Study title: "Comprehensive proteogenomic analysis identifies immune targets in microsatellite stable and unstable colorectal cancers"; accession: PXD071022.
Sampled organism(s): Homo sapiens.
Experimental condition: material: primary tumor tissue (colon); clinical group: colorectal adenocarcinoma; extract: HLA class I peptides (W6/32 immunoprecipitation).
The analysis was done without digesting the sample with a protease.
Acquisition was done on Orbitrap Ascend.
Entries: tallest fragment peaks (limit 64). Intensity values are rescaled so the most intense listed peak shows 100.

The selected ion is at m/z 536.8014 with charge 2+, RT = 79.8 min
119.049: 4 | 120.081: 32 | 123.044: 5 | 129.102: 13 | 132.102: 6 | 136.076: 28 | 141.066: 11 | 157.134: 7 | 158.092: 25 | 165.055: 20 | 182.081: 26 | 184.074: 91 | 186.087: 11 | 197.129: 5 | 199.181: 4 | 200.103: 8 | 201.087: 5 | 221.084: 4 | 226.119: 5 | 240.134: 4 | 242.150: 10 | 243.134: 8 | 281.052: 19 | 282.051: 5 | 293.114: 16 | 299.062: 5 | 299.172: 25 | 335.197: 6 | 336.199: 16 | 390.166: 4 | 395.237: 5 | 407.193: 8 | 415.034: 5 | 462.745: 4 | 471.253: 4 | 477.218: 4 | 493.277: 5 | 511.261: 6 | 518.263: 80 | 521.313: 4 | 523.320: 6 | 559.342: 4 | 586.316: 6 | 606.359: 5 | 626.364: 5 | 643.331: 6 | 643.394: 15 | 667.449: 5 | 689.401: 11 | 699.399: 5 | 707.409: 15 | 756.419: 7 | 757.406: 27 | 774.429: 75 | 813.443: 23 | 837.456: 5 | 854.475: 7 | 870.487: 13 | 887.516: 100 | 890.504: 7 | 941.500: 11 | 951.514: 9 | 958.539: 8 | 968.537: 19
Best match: NALMRLNQL
Conf.: 60%
Alternative assignments: NALMRLNQI [40%]
The sequence fits with Ile and with Leu.
Fragment annotation under the best match: 132.102 -> y1, 158.092 -> a2, 186.087 -> b2, 242.150 -> y2-H2O, 243.134 -> y2-NH3, 299.172 -> b3, 462.745 -> b8-NH3++, 471.253 -> b8++, 586.316 -> b5, 626.364 -> y5-NH3, 643.394 -> y5, 699.399 -> b6, 757.406 -> y6-NH3, 774.429 -> y6, 813.443 -> b7, 870.487 -> y7-NH3, 887.516 -> y7, 941.500 -> b8